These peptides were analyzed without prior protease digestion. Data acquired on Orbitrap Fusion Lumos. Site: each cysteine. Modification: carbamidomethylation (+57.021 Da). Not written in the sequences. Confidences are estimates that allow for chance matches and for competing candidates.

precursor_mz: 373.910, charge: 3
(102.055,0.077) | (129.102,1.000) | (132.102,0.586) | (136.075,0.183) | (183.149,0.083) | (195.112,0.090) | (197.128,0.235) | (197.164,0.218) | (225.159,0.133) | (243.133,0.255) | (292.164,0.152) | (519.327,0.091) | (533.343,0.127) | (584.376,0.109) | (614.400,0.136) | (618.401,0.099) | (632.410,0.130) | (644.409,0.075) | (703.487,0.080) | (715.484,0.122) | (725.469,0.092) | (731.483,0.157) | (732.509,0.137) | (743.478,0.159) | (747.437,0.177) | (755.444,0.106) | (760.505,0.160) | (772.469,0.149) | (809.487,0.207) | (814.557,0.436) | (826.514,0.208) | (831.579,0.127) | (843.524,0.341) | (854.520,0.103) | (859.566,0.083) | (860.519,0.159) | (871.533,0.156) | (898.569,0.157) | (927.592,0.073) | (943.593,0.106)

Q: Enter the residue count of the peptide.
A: A total of 9 residues.

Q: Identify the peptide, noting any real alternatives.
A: KLYKKVVEL, probability 98%

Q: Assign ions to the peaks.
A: 132.102 = y1, 243.133 = y2-H2O, 136.075 = imm. Y, 760.505 = b6, 743.478 = b6-NH3, 860.519 = y7-H2O, 732.509 = a6, 225.159 = b2-NH3, 533.343 = b4, 831.579 = a7, 715.484 = y6, 519.327 = internal YKKV, 859.566 = b7, 102.055 = imm. E, 644.409 = b5-NH3

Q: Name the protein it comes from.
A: Ras and Rab interactor 3 (RIN3, Q8TB24, Homo sapiens), residues 600 to 608.